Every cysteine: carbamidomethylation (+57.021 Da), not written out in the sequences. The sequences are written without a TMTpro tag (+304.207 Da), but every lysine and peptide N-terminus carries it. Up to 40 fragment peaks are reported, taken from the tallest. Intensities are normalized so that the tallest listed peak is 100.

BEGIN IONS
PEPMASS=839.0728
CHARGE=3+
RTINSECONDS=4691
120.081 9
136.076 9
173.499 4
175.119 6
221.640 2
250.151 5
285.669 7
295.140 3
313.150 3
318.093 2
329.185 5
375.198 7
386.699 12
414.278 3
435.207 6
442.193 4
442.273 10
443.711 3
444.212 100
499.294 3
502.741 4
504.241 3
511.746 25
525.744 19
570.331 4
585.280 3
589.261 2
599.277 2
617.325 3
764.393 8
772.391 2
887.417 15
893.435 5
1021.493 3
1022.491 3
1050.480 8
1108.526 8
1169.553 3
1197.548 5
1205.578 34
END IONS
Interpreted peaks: immonium F 120.081; immonium Y 136.076; y1 175.119; b1(2+) 221.640; b2(2+) 250.151; b3(2+) 285.669; internal-PSQ-18 295.140; internal-PSQ 313.150; internal-SDD 318.093; b4(2+) 329.185; y3 375.198; b5(2+) 386.699; a1 414.278; b6-18(2+) 435.207; internal-PSQE 442.193; b1 442.273; b6(2+) 444.212; b2 499.294; y8-17(2+) 502.741; y4 504.241; b7(2+) 525.744; b3 570.331; internal-PSQEF 589.261; b8(2+) 599.277; y5 617.325; y6 764.393; b5 772.391; b6 887.417; y7 893.435; y8 1021.493; a7 1022.491; b7 1050.480; y9 1108.526; a8 1169.553; b8 1197.548; y10 1205.578
Leading candidate: HGASDDYFIPSQEFLEAER
How sure: very strong
Mods: only the fixed ones
Molecular formula: C106[13C]7H164N26[15N]2O37
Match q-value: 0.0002

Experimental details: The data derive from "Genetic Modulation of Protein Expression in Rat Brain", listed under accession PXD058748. The sample derives from Rattus norvegicus. Peptides were generated by digestion with trypsin. Setup: Orbitrap Fusion, HCD.